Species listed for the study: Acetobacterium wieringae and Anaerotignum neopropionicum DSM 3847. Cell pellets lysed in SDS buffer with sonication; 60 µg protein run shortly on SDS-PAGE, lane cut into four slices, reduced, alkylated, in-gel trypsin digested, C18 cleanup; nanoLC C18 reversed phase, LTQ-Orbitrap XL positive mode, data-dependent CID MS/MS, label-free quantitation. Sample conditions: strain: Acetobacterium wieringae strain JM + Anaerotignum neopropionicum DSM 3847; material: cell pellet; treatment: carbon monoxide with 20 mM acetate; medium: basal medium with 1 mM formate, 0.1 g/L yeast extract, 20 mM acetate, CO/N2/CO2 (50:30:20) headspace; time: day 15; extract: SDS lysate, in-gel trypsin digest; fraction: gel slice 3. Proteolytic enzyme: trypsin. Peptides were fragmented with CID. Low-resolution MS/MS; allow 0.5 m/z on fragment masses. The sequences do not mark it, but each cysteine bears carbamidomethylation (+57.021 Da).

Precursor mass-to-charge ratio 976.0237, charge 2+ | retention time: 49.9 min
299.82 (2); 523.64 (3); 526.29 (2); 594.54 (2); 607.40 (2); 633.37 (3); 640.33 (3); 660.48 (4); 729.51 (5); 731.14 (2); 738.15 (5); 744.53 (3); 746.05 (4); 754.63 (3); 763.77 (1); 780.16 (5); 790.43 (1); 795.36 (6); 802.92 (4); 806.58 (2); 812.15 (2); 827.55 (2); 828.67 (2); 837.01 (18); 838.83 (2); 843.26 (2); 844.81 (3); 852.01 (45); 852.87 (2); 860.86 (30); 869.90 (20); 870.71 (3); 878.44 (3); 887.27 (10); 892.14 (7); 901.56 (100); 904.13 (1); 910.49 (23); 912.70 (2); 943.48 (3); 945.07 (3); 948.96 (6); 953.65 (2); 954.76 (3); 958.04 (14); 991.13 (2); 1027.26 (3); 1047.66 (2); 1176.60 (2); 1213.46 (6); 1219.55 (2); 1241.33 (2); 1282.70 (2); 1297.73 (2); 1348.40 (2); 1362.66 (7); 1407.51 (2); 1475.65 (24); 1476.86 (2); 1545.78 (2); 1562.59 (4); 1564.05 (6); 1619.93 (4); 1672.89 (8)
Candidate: IVPEWLSVDHDALSGTVL
ID confidence: strong
Share of listed intensity explained: 61%
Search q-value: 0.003
Peptide ends: one end was not made by the enzyme
Explained peaks:
299.82 (2) ?; 523.64 (3) ?; 526.29 (2) ?; 594.54 (2) ?; 607.40 (2) ?; 633.37 (3) ?; 640.33 (3) ?; 660.48 (4) y7; 729.51 (5) ?; 731.14 (2) ?; 738.15 (5) ?; 744.53 (3) ?; 746.05 (4) ?; 754.63 (3) ?; 763.77 (1) ?; 780.16 (5) ?; 790.43 (1) ?; 795.36 (6) ?; 802.92 (4) ?; 806.58 (2) ?; 812.15 (2) ?; 827.55 (2) ?; 828.67 (2) ?; 837.01 (18) ?; 838.83 (2) ?; 843.26 (2) ?; 844.81 (3) ?; 852.01 (45) b16-H2O++; 852.87 (2) ?; 860.86 (30) b16++ or y16-H2O++; 869.90 (20) y16++; 870.71 (3) ?; 878.44 (3) ?; 887.27 (10) ?; 892.14 (7) ?; 901.56 (100) b17-H2O++; 904.13 (1) ?; 910.49 (23) b17++ or y17-H2O++; 912.70 (2) ?; 943.48 (3) ?; 945.07 (3) ?; 948.96 (6) ?; 953.65 (2) ?; 954.76 (3) ?; 958.04 (14) ?; 991.13 (2) ?; 1027.26 (3) y10; 1047.66 (2) ?; 1176.60 (2) b10; 1213.46 (6) y12; 1219.55 (2) ?; 1241.33 (2) ?; 1282.70 (2) ?; 1297.73 (2) ?; 1348.40 (2) ?; 1362.66 (7) b12; 1407.51 (2) ?; 1475.65 (24) b13; 1476.86 (2) ?; 1545.78 (2) ?; 1562.59 (4) b14; 1564.05 (6) ?; 1619.93 (4) b15; 1672.89 (8) ?